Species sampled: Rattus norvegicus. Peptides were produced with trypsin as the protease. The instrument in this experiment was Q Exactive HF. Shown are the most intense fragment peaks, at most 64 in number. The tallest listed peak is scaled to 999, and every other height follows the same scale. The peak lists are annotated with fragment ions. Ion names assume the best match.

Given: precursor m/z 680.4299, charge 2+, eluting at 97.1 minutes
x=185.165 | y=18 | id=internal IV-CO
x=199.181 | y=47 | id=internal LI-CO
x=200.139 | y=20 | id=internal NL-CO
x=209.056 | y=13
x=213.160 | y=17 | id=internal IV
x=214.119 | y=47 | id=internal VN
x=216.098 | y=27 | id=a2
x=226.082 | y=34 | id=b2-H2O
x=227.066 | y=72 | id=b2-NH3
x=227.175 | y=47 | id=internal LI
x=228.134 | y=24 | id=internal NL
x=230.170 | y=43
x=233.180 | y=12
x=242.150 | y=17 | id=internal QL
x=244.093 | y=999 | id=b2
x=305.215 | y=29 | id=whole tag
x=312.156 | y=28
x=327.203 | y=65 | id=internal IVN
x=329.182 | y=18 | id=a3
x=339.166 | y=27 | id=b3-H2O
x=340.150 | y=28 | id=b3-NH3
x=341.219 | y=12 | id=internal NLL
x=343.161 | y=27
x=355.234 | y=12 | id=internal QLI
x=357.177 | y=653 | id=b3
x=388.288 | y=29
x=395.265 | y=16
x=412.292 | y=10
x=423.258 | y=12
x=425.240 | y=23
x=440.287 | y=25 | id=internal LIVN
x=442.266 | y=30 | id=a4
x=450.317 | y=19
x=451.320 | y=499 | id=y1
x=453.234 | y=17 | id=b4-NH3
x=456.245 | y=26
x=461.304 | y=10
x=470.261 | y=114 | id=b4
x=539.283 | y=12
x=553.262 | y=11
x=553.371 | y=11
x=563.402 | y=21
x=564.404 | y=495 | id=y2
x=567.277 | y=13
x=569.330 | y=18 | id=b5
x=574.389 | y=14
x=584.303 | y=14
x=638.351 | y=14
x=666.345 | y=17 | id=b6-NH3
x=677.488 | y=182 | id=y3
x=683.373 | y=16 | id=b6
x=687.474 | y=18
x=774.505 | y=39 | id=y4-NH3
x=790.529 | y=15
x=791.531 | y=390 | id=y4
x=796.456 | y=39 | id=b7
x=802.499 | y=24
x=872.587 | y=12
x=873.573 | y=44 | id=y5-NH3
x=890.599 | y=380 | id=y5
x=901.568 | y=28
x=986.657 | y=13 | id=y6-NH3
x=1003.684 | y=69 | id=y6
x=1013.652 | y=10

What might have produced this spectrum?
DQLIVNLLK(+304.21), 0.99

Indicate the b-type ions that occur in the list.
b2, b3, b4, b5, b6 and b7.

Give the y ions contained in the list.
y1, y2, y3, y4, y5 and y6.